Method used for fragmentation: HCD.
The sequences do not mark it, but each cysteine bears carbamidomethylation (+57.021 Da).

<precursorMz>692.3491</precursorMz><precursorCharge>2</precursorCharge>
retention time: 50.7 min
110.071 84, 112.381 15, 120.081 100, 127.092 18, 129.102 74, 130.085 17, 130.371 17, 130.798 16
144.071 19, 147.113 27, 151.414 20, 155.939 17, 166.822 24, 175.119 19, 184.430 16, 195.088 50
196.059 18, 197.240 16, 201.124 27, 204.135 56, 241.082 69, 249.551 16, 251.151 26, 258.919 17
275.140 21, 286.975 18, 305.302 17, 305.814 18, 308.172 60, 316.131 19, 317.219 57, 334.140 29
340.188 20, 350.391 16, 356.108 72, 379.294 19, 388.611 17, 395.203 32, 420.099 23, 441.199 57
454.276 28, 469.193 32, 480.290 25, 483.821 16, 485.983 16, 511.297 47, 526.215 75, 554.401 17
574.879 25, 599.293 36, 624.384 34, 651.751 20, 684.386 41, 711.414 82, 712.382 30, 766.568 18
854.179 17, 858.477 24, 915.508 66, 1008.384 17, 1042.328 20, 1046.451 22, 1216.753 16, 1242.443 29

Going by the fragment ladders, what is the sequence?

The precursor's neutral mass is 1382.684 Da, given m/z 692.3491 and charge 2+.

From the C-terminus, the y series, with water plus one proton (19.018) as its origin:
y1 147.113: +128.095 = K
y2 204.135: +57.022 = G
y3 317.219: +113.084 = L/I
y4 454.276: +137.057 = H
y5 511.297: +57.021 = G
y6 624.384: +113.087 = L/I
y7 711.414: +87.030 = S
y8 858.477: +147.063 = F
y9 915.508: +57.031 = G
From the last y ion to the intact peptide (MH+): 468.18 = a gap of unknown composition

The b series is read from the N-terminus and starts from a proton (1.007):
b ion 241.082: +240.075 = a gap of unknown composition
b ion 356.108: +115.026 = D
b ion 469.193: +113.085 = L/I
b ion 526.215: +57.022 = G

That gives [gap 240.075]DLGFSLGHLGK; these steps do not settle the rest. L is written for L/I.

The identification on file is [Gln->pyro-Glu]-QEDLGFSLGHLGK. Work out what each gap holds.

[Gln->pyro-Glu]-QE weighs 240.075, for the gap of 240.075.
The peptide's calculated mass is 1382.683 Da.

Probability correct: 0.99
Ions assigned:
147.113	y1
204.135	y2
317.219	y3
454.276	y4
511.297	y5
624.384	y6
711.414	y7
858.477	y8
915.508	y9
241.082	b2
356.108	b3
469.193	b4
526.215	b5
129.102	y1-H2O
130.085	y1-NH3
441.199	a4
195.088	internal GH
201.124	internal SL
251.151	internal HL
308.172	internal LGH
395.203	internal SLGH
110.071	imm. H
120.081	imm. F